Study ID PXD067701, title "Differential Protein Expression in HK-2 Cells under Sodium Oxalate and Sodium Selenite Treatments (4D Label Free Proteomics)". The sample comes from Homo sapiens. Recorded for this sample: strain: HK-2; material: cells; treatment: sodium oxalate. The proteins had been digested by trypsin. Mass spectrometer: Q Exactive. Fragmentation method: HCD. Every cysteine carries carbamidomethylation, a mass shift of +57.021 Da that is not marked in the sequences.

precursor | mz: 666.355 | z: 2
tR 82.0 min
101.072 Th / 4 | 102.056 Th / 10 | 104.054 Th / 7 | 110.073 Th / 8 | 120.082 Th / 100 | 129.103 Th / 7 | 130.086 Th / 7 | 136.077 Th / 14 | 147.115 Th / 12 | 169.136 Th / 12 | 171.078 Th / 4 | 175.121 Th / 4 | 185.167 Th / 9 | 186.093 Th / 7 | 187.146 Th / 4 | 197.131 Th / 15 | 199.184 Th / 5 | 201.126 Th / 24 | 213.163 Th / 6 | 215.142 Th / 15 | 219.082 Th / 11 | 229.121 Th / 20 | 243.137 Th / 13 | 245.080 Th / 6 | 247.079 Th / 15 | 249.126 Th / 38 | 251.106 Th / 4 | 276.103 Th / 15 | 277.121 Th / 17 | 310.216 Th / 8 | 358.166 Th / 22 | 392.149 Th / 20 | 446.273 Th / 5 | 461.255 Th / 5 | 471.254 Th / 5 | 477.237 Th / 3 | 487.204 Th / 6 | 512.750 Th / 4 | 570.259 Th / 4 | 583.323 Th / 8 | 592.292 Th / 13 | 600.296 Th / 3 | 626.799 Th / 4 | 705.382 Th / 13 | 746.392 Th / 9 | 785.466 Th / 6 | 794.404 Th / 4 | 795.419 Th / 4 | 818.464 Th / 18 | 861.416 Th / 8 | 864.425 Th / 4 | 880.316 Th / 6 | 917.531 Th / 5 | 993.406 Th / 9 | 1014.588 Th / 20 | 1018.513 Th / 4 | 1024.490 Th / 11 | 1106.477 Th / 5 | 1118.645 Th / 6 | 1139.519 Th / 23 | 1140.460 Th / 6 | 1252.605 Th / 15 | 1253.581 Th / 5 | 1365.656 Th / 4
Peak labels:
104.054,imm(M)
175.121,y1
219.082,a2
247.079,b2
461.255,y4
592.292,y5
705.382,y6
818.464,y7
917.531,y8
1014.588,y9
Peptide call: DMAPVLIMATNR
Confidence: 99%
Molecular formula: C56H98N16O17S2 | Theoretical neutral mass: 1330.6737 Da | Matched intensity: 16% | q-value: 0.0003 | From protein: RuvB-like 2 (RUVBL2, Q9Y230) | Location: 319-330 | Measured neutral mass: 1330.695 Da | Order not shown by the fragments: D1-M2, A9-N11